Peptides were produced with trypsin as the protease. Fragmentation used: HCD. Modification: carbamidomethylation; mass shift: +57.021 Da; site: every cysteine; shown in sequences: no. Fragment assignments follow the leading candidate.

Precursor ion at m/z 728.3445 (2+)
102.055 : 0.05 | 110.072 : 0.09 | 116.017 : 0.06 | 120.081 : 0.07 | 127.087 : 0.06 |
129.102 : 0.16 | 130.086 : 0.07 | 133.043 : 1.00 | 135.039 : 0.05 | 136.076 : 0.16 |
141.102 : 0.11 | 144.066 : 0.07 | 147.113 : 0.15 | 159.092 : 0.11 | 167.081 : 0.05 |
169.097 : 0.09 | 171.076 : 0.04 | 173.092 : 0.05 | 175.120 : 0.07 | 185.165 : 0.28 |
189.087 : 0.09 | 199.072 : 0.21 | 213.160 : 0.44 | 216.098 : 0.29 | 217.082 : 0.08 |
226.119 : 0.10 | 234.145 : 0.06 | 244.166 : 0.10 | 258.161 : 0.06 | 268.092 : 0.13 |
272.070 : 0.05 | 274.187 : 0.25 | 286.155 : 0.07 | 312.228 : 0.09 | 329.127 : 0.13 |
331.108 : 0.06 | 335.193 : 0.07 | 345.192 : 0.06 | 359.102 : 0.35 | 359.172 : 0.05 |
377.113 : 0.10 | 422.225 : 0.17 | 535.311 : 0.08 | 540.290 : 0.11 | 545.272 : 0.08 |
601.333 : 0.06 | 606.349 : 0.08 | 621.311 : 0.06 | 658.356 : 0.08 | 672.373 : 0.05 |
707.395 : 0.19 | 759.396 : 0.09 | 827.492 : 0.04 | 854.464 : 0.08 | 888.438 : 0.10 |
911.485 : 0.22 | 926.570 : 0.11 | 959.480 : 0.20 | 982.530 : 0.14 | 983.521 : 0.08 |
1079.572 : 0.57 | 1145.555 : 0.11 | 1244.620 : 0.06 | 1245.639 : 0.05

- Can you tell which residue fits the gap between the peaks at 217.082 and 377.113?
  Here the gap is 160.031, a match for cysteine (C) with carbamidomethylation with its residue mass of 160.031.

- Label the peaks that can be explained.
  y1 +K 147.113
y2 +S 234.145
y3 +T 335.193
y4 +S 422.225
y5 +L 535.311
y6 +A 606.349
y7 +T 707.395
y8 +F 854.464
y9 +G 911.485
y10 +A 982.530
y11 +P 1079.572
y11^2+ 540.290
b2 +DT 217.082
b3 +C 377.113
y1-18 129.102
y1-17 130.086
y7-18^2+ 345.192
b2-18 199.072
b3-18 359.102
a2 189.087
int. PAG 226.119
int. CPA 329.127
int. PAGFTA 545.272
imm. F 120.081
imm. C(cam) 133.043

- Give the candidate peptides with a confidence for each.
  DTCPAGFTALSTSK [0.99]